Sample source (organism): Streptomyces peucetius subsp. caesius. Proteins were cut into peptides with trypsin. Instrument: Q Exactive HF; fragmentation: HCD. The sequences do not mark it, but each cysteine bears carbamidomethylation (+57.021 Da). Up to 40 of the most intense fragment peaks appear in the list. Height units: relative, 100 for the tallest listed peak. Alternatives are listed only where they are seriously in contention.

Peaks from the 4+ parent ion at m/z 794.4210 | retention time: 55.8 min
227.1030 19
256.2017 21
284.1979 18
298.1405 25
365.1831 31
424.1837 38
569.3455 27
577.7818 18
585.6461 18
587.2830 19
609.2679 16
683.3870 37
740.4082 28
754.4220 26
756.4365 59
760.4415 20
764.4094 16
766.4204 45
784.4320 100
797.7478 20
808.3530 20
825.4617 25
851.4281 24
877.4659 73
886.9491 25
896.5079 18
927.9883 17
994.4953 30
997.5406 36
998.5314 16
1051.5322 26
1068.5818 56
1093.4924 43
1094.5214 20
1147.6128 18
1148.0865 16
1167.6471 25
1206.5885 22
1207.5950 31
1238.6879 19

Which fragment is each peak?
754.4220 [y7]; 825.4617 [y8]; 896.5079 [y9]; 997.5406 [y10]; 1068.5818 [y11]; 1167.6471 [y12]; 1238.6879 [y13]; 764.4094 [y16²⁺]; 877.4659 [y18²⁺]; 927.9883 [y19²⁺]; 1147.6128 [y23²⁺]; 797.7478 [y24³⁺]; 569.3455 [b5]; 683.3870 [b6]; 784.4320 [b7]; 1207.5950 [b11]; 766.4204 [b7-H2O]; 851.4281 [b16-NH3²⁺]; 756.4365 [a7]; 227.1030 [internal PE]; 298.1405 [internal PEA]; 424.1837 [internal PPND]; 587.2830 [internal PEAFAA]

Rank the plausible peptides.
ARDLINTPPNDLTPEAFAAVATAAGKEHGVK, confident